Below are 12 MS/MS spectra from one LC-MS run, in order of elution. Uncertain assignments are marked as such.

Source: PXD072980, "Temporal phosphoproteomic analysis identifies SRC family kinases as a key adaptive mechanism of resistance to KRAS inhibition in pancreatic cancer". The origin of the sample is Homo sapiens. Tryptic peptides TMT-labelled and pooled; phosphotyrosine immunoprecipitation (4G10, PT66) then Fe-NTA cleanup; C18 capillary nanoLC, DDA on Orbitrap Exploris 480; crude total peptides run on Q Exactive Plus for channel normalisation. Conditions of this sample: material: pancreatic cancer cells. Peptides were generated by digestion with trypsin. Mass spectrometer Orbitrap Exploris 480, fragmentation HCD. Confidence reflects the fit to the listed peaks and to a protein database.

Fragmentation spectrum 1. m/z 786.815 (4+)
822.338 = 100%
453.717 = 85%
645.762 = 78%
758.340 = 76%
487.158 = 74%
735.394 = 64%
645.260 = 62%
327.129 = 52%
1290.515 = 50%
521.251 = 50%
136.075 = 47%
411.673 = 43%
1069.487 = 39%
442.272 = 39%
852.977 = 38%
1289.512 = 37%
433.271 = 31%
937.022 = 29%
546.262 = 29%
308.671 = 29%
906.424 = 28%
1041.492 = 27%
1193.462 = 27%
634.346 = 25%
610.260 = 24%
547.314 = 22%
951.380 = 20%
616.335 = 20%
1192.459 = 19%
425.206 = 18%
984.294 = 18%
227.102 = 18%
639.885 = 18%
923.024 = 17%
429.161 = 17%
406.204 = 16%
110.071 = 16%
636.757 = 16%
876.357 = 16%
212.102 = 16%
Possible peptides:
1. [TMTpro]-QNSTPESDY[Phospho]DNTPNDMEPDGM[Oxidation]GSSR - strong
Modifications: a TMTpro tag on the N-terminus, phosphorylation on Y9 and oxidation on M21 | Protein match: ARF GTPase-activating protein GIT2 (GIT2, Q14161)
Ion assignments:
822.338 = 100% [y_8]
453.717 = 85% [none]
645.762 = 78% [none]
758.340 = 76% [y_8-CH4SO]
487.158 = 74% [none]
735.394 = 64% [b_4]
645.260 = 62% [none]
327.129 = 52% [PND internal]
1290.515 = 50% [none]
521.251 = 50% [none]
136.075 = 47% [imm Y]
411.673 = 43% [y_8++]
1069.487 = 39% [none]
442.272 = 39% [none]
852.977 = 38% [none]
1289.512 = 37% [none]
433.271 = 31% [b_1]
937.022 = 29% [none]
546.262 = 29% [y_6-CH4SO]
308.671 = 29% [none]
906.424 = 28% [none]
1041.492 = 27% [none]
1193.462 = 27% [none]
634.346 = 25% [b_3]
610.260 = 24% [y_6]
547.314 = 22% [b_2]
951.380 = 20% [y_9]
616.335 = 20% [b_3-H2O]
1192.459 = 19% [none]
425.206 = 18% [none]
984.294 = 18% [none]
227.102 = 18% [none]
639.885 = 18% [none]
923.024 = 17% [none]
429.161 = 17% [PESD internal]
406.204 = 16% [y_4]
110.071 = 16% [none]
636.757 = 16% [none]
876.357 = 16% [none]
212.102 = 16% [none]

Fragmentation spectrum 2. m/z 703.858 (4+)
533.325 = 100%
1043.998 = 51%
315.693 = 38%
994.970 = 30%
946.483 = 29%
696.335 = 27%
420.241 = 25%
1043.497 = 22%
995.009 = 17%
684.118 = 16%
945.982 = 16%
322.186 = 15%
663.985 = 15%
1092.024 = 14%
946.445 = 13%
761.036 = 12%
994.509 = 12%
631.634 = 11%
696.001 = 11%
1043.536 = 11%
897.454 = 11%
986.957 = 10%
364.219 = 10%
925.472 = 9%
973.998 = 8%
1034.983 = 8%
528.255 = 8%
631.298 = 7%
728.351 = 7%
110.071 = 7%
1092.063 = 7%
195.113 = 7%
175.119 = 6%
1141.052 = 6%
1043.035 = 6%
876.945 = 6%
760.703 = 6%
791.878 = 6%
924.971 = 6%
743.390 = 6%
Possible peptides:
1. [TMTpro]-DLPPPPPPDRPY[Phospho]SVGAESRPQR - weak
2. [TMTpro]-DLPPPPPPDRPYS[Phospho]VGAESRPQR - very weak
3. [TMTpro]-DLPPPPPPDRPYSVGAES[Phospho]RPQR - very weak
Localization is not certain.
Protein match: E3 ubiquitin-protein ligase CBL (CBL, P22681)
Ion assignments (first sequence):
533.325 = 100% [b_2]
1043.998 = 51% [y_18++ isotope]
315.693 = 38% [none]
994.970 = 30% [y_17++]
946.483 = 29% [none]
696.335 = 27% [y_18+++ isotope]
420.241 = 25% [b_1]
1043.497 = 22% [y_18++]
995.009 = 17% [none]
684.118 = 16% [none]
945.982 = 16% [none]
322.186 = 15% [y_5++]
663.985 = 15% [none]
1092.024 = 14% [y_19++]
946.445 = 13% [y_16++]
761.036 = 12% [y_20+++ isotope]
994.509 = 12% [none]
631.634 = 11% [y_16+++ isotope]
696.001 = 11% [y_18+++]
1043.536 = 11% [none]
897.454 = 11% [none]
986.957 = 10% [none]
364.219 = 10% [none]
925.472 = 9% [none]
973.998 = 8% [none]
1034.983 = 8% [y_18-NH3++]
528.255 = 8% [y_13+++]
631.298 = 7% [y_16+++]
728.351 = 7% [y_19+++]
110.071 = 7% [none]
1092.063 = 7% [none]
195.113 = 7% [PP internal]
175.119 = 6% [y_1]
1141.052 = 6% [none]
1043.035 = 6% [none]
876.945 = 6% [none]
760.703 = 6% [y_20+++]
791.878 = 6% [y_13++]
924.971 = 6% [none]
743.390 = 6% [none]

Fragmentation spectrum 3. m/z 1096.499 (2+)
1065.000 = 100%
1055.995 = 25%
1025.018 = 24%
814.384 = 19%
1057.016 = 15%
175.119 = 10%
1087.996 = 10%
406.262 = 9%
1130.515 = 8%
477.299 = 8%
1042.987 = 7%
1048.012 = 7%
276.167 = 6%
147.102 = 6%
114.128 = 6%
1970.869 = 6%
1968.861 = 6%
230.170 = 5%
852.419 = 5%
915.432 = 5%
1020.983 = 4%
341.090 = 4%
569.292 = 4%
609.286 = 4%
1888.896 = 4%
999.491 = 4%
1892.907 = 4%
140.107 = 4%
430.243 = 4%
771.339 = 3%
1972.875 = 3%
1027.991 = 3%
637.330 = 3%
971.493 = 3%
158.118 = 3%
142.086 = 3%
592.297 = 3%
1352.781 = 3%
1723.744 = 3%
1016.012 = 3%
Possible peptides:
1. [TMTpro]-TAC[Carbamidomethyl]TNFMM[Oxidation]TPY[Phospho]VVTR - moderate
2. [TMTpro]-TAC[Carbamidomethyl]TNFM[Oxidation]MTPY[Phospho]VVTR - very weak
Localization is not certain.
Protein match: Mitogen-activated protein kinase 9 (MAPK9, P45984)
Ion assignments (first sequence):
1065.000 = 100% [none]
1055.995 = 25% [none]
1025.018 = 24% [none]
814.384 = 19% [y_6]
1057.016 = 15% [none]
175.119 = 10% [y_1]
1087.996 = 10% [none]
406.262 = 9% [b_1]
1130.515 = 8% [none]
477.299 = 8% [b_2]
1042.987 = 7% [none]
1048.012 = 7% [none]
276.167 = 6% [y_2]
147.102 = 6% [none]
114.128 = 6% [none]
1970.869 = 6% [none]
1968.861 = 6% [none]
230.170 = 5% [none]
852.419 = 5% [b_5]
915.432 = 5% [y_7]
1020.983 = 4% [none]
341.090 = 4% [none]
569.292 = 4% [none]
609.286 = 4% [none]
1888.896 = 4% [none]
999.491 = 4% [b_6]
1892.907 = 4% [none]
140.107 = 4% [none]
430.243 = 4% [none]
771.339 = 3% [none]
1972.875 = 3% [none]
1027.991 = 3% [none]
637.330 = 3% [b_3]
971.493 = 3% [a_6]
158.118 = 3% [none]
142.086 = 3% [none]
592.297 = 3% [none]
1352.781 = 3% [none]
1723.744 = 3% [none]
1016.012 = 3% [none]

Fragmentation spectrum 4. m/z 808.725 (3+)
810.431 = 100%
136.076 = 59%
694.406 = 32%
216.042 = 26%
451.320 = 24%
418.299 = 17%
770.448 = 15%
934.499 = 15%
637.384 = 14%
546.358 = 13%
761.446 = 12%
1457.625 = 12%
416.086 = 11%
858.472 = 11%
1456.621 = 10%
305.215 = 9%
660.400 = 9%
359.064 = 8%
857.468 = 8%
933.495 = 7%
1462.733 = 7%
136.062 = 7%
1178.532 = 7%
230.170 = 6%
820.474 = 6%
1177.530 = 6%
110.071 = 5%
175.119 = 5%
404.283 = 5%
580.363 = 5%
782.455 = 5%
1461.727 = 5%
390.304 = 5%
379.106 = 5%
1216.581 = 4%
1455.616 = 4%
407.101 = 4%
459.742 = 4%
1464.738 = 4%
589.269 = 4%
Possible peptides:
1. [TMTpro]-IQNTGDY[Phospho]YDLYGGEK[TMTpro] - weak
2. [TMTpro]-IQNTGDYY[Phospho]DLYGGEK[TMTpro] - weak
Localization is not certain.
Protein match: Tyrosine-protein phosphatase non-receptor type 11 (PTPN11, Q06124)
Ion assignments (first sequence):
810.431 = 100% [none]
136.076 = 59% [imm Y]
694.406 = 32% [y_4]
216.042 = 26% [imm Y(ph)]
451.320 = 24% [y_1]
418.299 = 17% [b_1]
770.448 = 15% [none]
934.499 = 15% [none]
637.384 = 14% [y_3]
546.358 = 13% [b_2]
761.446 = 12% [b_4]
1457.625 = 12% [none]
416.086 = 11% [GDY[Phospho] internal]
858.472 = 11% [none]
1456.621 = 10% [none]
305.215 = 9% [tag ion]
660.400 = 9% [b_3]
359.064 = 8% [none]
857.468 = 8% [y_5]
933.495 = 7% [b_6]
1462.733 = 7% [none]
136.062 = 7% [none]
1178.532 = 7% [none]
230.170 = 6% [none]
820.474 = 6% [none]
1177.530 = 6% [none]
110.071 = 5% [none]
175.119 = 5% [none]
404.283 = 5% [none]
580.363 = 5% [y_2]
782.455 = 5% [none]
1461.727 = 5% [none]
390.304 = 5% [a_1]
379.106 = 5% [none]
1216.581 = 4% [none]
1455.616 = 4% [none]
407.101 = 4% [none]
459.742 = 4% [none]
1464.738 = 4% [none]
589.269 = 4% [none]

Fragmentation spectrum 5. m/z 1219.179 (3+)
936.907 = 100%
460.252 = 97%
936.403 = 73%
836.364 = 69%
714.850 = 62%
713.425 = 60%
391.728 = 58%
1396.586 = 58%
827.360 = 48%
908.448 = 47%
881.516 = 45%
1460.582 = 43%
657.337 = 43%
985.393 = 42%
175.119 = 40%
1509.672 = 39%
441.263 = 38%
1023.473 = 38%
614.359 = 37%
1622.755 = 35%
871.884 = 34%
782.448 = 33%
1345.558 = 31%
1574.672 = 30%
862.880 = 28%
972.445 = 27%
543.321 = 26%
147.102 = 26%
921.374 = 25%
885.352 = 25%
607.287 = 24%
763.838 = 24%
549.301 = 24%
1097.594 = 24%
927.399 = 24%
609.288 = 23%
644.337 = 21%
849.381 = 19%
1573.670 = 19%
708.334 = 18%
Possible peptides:
1. [TMTpro]-THAVS[Phospho]VSETDDY[Phospho]AEIIDEEDTYTM[Oxidation]PSTR - very strong
Modifications: a TMTpro tag on the N-terminus, phosphorylation on S5, phosphorylation on Y12 and oxidation on M24 | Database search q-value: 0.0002 | Protein match: Focal adhesion kinase 1 (PTK2, Q05397)
Ion assignments:
936.907 = 100% [b_14-H3PO4++ isotope]
460.252 = 97% [y_4]
936.403 = 73% [b_14-H3PO4++]
836.364 = 69% [b_12-H3PO4++]
714.850 = 62% [b_11-H3PO4++]
713.425 = 60% [b_4]
391.728 = 58% [b_5-H3PO4++]
1396.586 = 58% [y_12-CH4SO]
827.360 = 48% [none]
908.448 = 47% [y_8-CH4SO]
881.516 = 45% [b_6-H3PO4]
1460.582 = 43% [y_12]
657.337 = 43% [b_10-H3PO4++]
985.393 = 42% [b_14++]
175.119 = 40% [y_1]
1509.672 = 39% [y_13-CH4SO]
441.263 = 38% [b_6-H3PO4++]
1023.473 = 38% [y_9-CH4SO]
614.359 = 37% [b_3]
1622.755 = 35% [y_14-CH4SO]
871.884 = 34% [b_13-H3PO4++]
782.448 = 33% [b_5-H3PO4]
1345.558 = 31% [y_11]
1574.672 = 30% [y_13 isotope]
862.880 = 28% [none]
972.445 = 27% [y_8]
543.321 = 26% [b_2]
147.102 = 26% [none]
921.374 = 25% [none]
885.352 = 25% [b_12++]
607.287 = 24% [y_5]
763.838 = 24% [b_11++]
549.301 = 24% [b_8-H3PO4++]
1097.594 = 24% [b_8-H3PO4]
927.399 = 24% [none]
609.288 = 23% [none]
644.337 = 21% [y_6-CH4SO]
849.381 = 19% [none]
1573.670 = 19% [y_13]
708.334 = 18% [y_6]

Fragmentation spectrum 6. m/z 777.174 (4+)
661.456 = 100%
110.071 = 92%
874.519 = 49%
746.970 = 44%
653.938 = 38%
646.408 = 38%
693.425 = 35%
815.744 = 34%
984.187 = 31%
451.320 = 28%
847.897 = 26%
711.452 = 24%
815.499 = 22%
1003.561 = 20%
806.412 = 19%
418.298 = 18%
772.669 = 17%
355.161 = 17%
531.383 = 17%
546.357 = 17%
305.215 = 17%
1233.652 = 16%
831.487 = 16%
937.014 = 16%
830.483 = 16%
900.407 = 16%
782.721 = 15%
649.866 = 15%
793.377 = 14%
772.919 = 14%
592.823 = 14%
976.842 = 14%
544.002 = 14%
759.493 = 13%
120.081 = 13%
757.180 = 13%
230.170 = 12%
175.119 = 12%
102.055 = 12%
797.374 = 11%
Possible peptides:
1. [TMTpro]-LLDIDETEY[Phospho]HADGGK[TMTpro]VPIK[TMTpro] - very strong
Modifications: a TMTpro tag on the N-terminus, phosphorylation on Y9, a TMTpro tag on K15 and a TMTpro tag on K19 | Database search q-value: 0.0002 | Protein match: Receptor tyrosine-protein kinase erbB-2 (ERBB2, P04626)
Ion assignments:
661.456 = 100% [y_3]
110.071 = 92% [imm H]
874.519 = 49% [b_5]
746.970 = 44% [y_9++]
653.938 = 38% [y_7++]
646.408 = 38% [b_3]
693.425 = 35% [none]
815.744 = 34% [b_16+++]
984.187 = 31% [none]
451.320 = 28% [y_1]
847.897 = 26% [none]
711.452 = 24% [y_8++]
815.499 = 22% [y_10++]
1003.561 = 20% [b_6]
806.412 = 19% [none]
418.298 = 18% [b_1]
772.669 = 17% [prec-H2O++++]
355.161 = 17% [none]
531.383 = 17% [b_2]
546.357 = 17% [none]
305.215 = 17% [tag ion]
1233.652 = 16% [b_8]
831.487 = 16% [none]
937.014 = 16% [y_11++]
830.483 = 16% [none]
900.407 = 16% [b_12++]
782.721 = 15% [b_15+++]
649.866 = 15% [none]
793.377 = 14% [none]
772.919 = 14% [prec-NH3++++]
592.823 = 14% [none]
976.842 = 14% [none]
544.002 = 14% [y_10+++]
759.493 = 13% [b_4]
120.081 = 13% [none]
757.180 = 13% [none]
230.170 = 12% [none]
175.119 = 12% [none]
102.055 = 12% [imm E]
797.374 = 11% [none]

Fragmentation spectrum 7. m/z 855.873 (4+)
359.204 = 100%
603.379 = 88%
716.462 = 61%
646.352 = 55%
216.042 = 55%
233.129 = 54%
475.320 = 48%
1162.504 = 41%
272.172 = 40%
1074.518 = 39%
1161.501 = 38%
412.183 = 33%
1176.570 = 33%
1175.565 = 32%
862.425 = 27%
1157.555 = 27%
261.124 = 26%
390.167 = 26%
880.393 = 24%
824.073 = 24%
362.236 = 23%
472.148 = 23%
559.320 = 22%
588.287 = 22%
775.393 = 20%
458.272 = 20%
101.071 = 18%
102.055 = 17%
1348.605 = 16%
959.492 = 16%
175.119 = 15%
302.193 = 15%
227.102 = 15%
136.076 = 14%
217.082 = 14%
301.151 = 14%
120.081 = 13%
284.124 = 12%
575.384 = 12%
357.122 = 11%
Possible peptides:
1. [TMTpro]-GIQLY[Phospho]DTPYEPEGQSVDS[Phospho]DSESTVSPR - strong
Modifications: a TMTpro tag on the N-terminus, phosphorylation on Y5 and phosphorylation on S18 | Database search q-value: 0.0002 | Protein match: SH2 domain-containing adapter protein B (SHB, Q15464)
Ion assignments:
359.204 = 100% [y_3]
603.379 = 88% [b_3]
716.462 = 61% [b_4]
646.352 = 55% [y_6]
216.042 = 55% [imm Y(ph)]
233.129 = 54% [PY-CO internal]
475.320 = 48% [b_2]
1162.504 = 41% [y_11-H3PO4 isotope]
272.172 = 40% [y_2]
1074.518 = 39% [b_6]
1161.501 = 38% [y_11-H3PO4]
412.183 = 33% [PEGQ internal]
1176.570 = 33% [b_7 isotope]
1175.565 = 32% [b_7]
862.425 = 27% [y_8]
1157.555 = 27% [b_7-H2O]
261.124 = 26% [PY internal]
390.167 = 26% [PYE internal]
880.393 = 24% [none]
824.073 = 24% [none]
362.236 = 23% [b_1]
472.148 = 23% [LY[Phospho]D internal]
559.320 = 22% [y_5]
588.287 = 22% [none]
775.393 = 20% [y_7]
458.272 = 20% [y_4]
101.071 = 18% [imm Q]
102.055 = 17% [imm E]
1348.605 = 16% [none]
959.492 = 16% [b_5]
175.119 = 15% [y_1]
302.193 = 15% [none]
227.102 = 15% [EP internal]
136.076 = 14% [imm Y]
217.082 = 14% [DT internal]
301.151 = 14% [none]
120.081 = 13% [none]
284.124 = 12% [PEG internal]
575.384 = 12% [a_3]
357.122 = 11% [LY[Phospho] internal]

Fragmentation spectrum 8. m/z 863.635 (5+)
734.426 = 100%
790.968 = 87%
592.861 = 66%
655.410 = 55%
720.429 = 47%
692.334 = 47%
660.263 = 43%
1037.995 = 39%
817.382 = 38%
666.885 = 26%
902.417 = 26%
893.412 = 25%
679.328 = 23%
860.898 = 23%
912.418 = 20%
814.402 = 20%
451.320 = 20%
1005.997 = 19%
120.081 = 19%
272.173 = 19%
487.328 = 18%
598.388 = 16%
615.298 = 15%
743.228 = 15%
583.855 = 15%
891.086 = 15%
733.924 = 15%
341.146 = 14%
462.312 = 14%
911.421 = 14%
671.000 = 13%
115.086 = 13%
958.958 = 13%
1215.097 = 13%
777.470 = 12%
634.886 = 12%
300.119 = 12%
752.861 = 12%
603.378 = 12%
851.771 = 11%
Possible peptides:
1. [TMTpro]-K[TMTpro]SVSSSPWLPQDGFDPSDY[Phospho]AEPM[Oxidation]DAVVK[TMTpro]PR - strong
Modifications: a TMTpro tag on the N-terminus, a TMTpro tag on K1, phosphorylation on Y19, oxidation on M23 and a TMTpro tag on K28 | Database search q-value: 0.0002 | Protein match: Rho GTPase-activating protein 35 (ARHGAP35, Q9NRY4)
Ion assignments:
734.426 = 100% [b_8++]
790.968 = 87% [b_9++]
592.861 = 66% [b_6++]
655.410 = 55% [none]
720.429 = 47% [none]
692.334 = 47% [y_15+++]
660.263 = 43% [PQDGFD internal]
1037.995 = 39% [y_15++]
817.382 = 38% [none]
666.885 = 26% [y_9++]
902.417 = 26% [none]
893.412 = 25% [none]
679.328 = 23% [none]
860.898 = 23% [none]
912.418 = 20% [none]
814.402 = 20% [none]
451.320 = 20% [none]
1005.997 = 19% [y_15-CH4SO++]
120.081 = 19% [imm F]
272.173 = 19% [y_2]
487.328 = 18% [y_6++]
598.388 = 16% [none]
615.298 = 15% [none]
743.228 = 15% [PSDY[Phospho]AE internal]
583.855 = 15% [b_6-H2O++]
891.086 = 15% [none]
733.924 = 15% [none]
341.146 = 14% [PQD internal]
462.312 = 14% [b_3++]
911.421 = 14% [none]
671.000 = 13% [none]
115.086 = 13% [none]
958.958 = 13% [none]
1215.097 = 13% [none]
777.470 = 12% [none]
634.886 = 12% [y_9-CH4SO++]
300.119 = 12% [DPS internal]
752.861 = 12% [none]
603.378 = 12% [none]
851.771 = 11% [none]

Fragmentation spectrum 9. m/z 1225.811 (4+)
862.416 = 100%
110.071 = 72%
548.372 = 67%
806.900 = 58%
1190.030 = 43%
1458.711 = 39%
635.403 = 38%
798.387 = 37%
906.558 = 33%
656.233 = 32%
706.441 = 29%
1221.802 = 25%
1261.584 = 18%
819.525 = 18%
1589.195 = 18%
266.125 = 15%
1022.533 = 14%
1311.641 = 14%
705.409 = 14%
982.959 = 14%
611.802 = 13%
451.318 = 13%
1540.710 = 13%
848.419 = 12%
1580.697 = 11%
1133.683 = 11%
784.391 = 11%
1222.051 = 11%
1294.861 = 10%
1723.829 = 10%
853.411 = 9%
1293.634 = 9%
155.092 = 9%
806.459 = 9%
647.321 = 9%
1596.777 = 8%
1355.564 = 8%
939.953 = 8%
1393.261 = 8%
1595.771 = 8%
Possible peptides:
1. [TMTpro]-ESLATSEMSAFHQPGPC[Carbamidomethyl]EDPSC[Carbamidomethyl]LTHGDY[Phospho]YDNLSLASPK[TMTpro] - weak
2. [TMTpro]-ESLATSEMSAFHQPGPC[Carbamidomethyl]EDPSC[Carbamidomethyl]LTHGDYY[Phospho]DNLSLASPK[TMTpro] - weak
Localization is not certain.
Protein match: LIM domain-containing protein 1 (LIMD1, Q9UGP4)
Ion assignments (first sequence):
862.416 = 100% [b_13++]
110.071 = 72% [imm H]
548.372 = 67% [y_2]
806.900 = 58% [none]
1190.030 = 43% [b_19++]
1458.711 = 39% [b_11]
635.403 = 38% [y_3]
798.387 = 37% [b_12++]
906.558 = 33% [y_6]
656.233 = 32% [PGPC[Carbamidomethyl]ED internal]
706.441 = 29% [y_4]
1221.802 = 25% [none]
1261.584 = 18% [y_19++]
819.525 = 18% [y_5]
1589.195 = 18% [y_25++]
266.125 = 15% [HQ internal]
1022.533 = 14% [b_7]
1311.641 = 14% [b_10]
705.409 = 14% [b_4]
982.959 = 14% [none]
611.802 = 13% [none]
451.318 = 13% [y_1]
1540.710 = 13% [none]
848.419 = 12% [none]
1580.697 = 11% [none]
1133.683 = 11% [y_8]
784.391 = 11% [none]
1222.051 = 11% [none]
1294.861 = 10% [none]
1723.829 = 10% [b_13]
853.411 = 9% [b_13-H2O++]
1293.634 = 9% [b_10-H2O]
155.092 = 9% [none]
806.459 = 9% [b_5]
647.321 = 9% [none]
1596.777 = 8% [b_12 isotope]
1355.564 = 8% [none]
939.953 = 8% [none]
1393.261 = 8% [none]
1595.771 = 8% [b_12]

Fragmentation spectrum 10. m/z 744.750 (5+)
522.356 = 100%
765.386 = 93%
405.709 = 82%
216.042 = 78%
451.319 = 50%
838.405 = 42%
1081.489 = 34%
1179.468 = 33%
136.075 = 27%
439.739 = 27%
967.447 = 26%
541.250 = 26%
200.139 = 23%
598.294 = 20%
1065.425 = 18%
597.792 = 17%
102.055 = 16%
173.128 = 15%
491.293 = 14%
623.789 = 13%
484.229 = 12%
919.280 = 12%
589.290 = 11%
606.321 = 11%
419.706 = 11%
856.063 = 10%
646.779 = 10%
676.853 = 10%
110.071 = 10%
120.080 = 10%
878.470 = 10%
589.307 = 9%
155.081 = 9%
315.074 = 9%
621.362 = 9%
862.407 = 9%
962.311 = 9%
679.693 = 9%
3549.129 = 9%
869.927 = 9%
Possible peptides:
1. [TMTpro]-WDS[Phospho]YENLSADGEVLHTQGPVDGSLY[Phospho]AK[TMTpro] - strong
Modifications: a TMTpro tag on the N-terminus, phosphorylation on S3, phosphorylation on Y25 and a TMTpro tag on K27 | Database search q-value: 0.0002 | Protein match: Tensin-3 (TNS3, Q68CZ2)
Ion assignments:
522.356 = 100% [y_2]
765.386 = 93% [y_3]
405.709 = 82% [none]
216.042 = 78% [imm Y(ph)]
451.319 = 50% [y_1]
838.405 = 42% [b_4-H3PO4]
1081.489 = 34% [b_6-H3PO4]
1179.468 = 33% [b_6]
136.075 = 27% [imm Y]
439.739 = 27% [y_4++]
967.447 = 26% [b_5-H3PO4]
541.250 = 26% [none]
200.139 = 23% [none]
598.294 = 20% [none]
1065.425 = 18% [b_5]
597.792 = 17% [none]
102.055 = 16% [imm E]
173.128 = 15% [none]
491.293 = 14% [b_1]
623.789 = 13% [none]
484.229 = 12% [none]
919.280 = 12% [none]
589.290 = 11% [none]
606.321 = 11% [b_2]
419.706 = 11% [none]
856.063 = 10% [none]
646.779 = 10% [none]
676.853 = 10% [none]
110.071 = 10% [imm H]
120.080 = 10% [none]
878.470 = 10% [y_4]
589.307 = 9% [none]
155.081 = 9% [GP internal]
315.074 = 9% [Y[Phospho]A internal]
621.362 = 9% [none]
862.407 = 9% [none]
962.311 = 9% [none]
679.693 = 9% [none]
3549.129 = 9% [none]
869.927 = 9% [y_13-H2O++]

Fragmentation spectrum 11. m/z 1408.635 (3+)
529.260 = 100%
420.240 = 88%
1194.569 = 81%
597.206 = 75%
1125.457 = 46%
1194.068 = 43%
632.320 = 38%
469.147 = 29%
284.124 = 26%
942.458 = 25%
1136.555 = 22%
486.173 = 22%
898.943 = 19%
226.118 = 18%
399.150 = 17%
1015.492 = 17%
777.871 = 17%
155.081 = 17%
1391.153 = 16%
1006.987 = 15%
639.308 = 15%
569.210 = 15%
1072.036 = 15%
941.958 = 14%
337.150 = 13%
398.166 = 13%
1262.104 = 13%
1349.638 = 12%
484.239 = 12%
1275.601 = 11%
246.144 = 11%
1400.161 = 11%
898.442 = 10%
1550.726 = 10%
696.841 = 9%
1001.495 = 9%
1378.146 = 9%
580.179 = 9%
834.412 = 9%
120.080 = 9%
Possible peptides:
1. [TMTpro]-DPDERPTFEYIQSFLEDYFTATEPQY[Phospho]QPGENL - strong
Modifications: a TMTpro tag on the N-terminus and phosphorylation on Y26 | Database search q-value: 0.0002 | Protein match: Tyrosine-protein kinase Yes (YES1, P07947)
Ion assignments:
529.260 = 100% [y_5]
420.240 = 88% [b_1]
1194.569 = 81% [b_17++ isotope]
597.206 = 75% [PQY[Phospho]Q internal]
1125.457 = 46% [y_9]
1194.068 = 43% [b_17++]
632.320 = 38% [b_3]
469.147 = 29% [PQY[Phospho] internal]
284.124 = 26% [PGE internal]
942.458 = 25% [b_13++ isotope]
1136.555 = 22% [b_16++]
486.173 = 22% [none]
898.943 = 19% [b_12++ isotope]
226.118 = 18% [PQ internal]
399.150 = 17% [none]
1015.492 = 17% [b_14++]
777.871 = 17% [b_10++]
155.081 = 17% [PG internal]
1391.153 = 16% [b_20-NH3++]
1006.987 = 15% [b_14-NH3++]
639.308 = 15% [y_6-H2O]
569.210 = 15% [none]
1072.036 = 15% [b_15++]
941.958 = 14% [b_13++]
337.150 = 13% [none]
398.166 = 13% [PGEN internal]
1262.104 = 13% [none]
1349.638 = 12% [none]
484.239 = 12% [none]
1275.601 = 11% [b_18++]
246.144 = 11% [y_2]
1400.161 = 11% [none]
898.442 = 10% [b_12++]
1550.726 = 10% [none]
696.841 = 9% [none]
1001.495 = 9% [none]
1378.146 = 9% [none]
580.179 = 9% [none]
834.412 = 9% [b_11++]
120.080 = 9% [imm F]

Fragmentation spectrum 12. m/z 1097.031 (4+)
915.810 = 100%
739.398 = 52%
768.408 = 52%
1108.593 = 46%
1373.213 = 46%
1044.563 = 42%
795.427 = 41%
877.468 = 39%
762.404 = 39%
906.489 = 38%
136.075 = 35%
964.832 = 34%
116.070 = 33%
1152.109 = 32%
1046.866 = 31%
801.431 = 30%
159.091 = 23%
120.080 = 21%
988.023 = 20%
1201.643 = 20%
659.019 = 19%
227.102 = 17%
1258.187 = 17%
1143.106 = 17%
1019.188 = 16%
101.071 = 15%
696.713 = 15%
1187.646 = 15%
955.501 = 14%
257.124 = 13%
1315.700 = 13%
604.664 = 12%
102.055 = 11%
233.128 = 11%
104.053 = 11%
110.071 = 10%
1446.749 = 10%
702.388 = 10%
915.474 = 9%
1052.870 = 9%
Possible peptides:
1. [TMTpro]-EK[TMTpro]AEERPTFDYLQSVLDDFYTATEGQY[Phospho]QQQP - weak
2. [TMTpro]-EK[TMTpro]AEERPTFDYLQSVLDDFY[Phospho]TATEGQYQQQP - weak
Localization is not certain.
Protein match: Tyrosine-protein kinase Lyn (LYN, P07948)
Ion assignments (first sequence):
915.810 = 100% [b_18+++]
739.398 = 52% [b_13+++]
768.408 = 52% [b_14+++]
1108.593 = 46% [b_13++]
1373.213 = 46% [b_18++]
1044.563 = 42% [b_12++]
795.427 = 41% [none]
877.468 = 39% [b_17+++]
762.404 = 39% [none]
906.489 = 38% [b_10++]
136.075 = 35% [imm Y]
964.832 = 34% [b_19+++]
116.070 = 33% [y_1]
1152.109 = 32% [b_14++]
1046.866 = 31% [none]
801.431 = 30% [b_15+++]
159.091 = 23% [none]
120.080 = 21% [imm F]
988.023 = 20% [b_11++]
1201.643 = 20% [b_15++]
659.019 = 19% [b_11+++]
227.102 = 17% [y_2-NH3]
1258.187 = 17% [b_16++]
1143.106 = 17% [b_14-H2O++]
1019.188 = 16% [b_20+++]
101.071 = 15% [imm Q]
696.713 = 15% [b_12+++]
1187.646 = 15% [none]
955.501 = 14% [none]
257.124 = 13% [QQ internal]
1315.700 = 13% [b_17++]
604.664 = 12% [b_10+++]
102.055 = 11% [imm E]
233.128 = 11% [none]
104.053 = 11% [none]
110.071 = 10% [none]
1446.749 = 10% [b_19++]
702.388 = 10% [none]
915.474 = 9% [none]
1052.870 = 9% [b_21+++]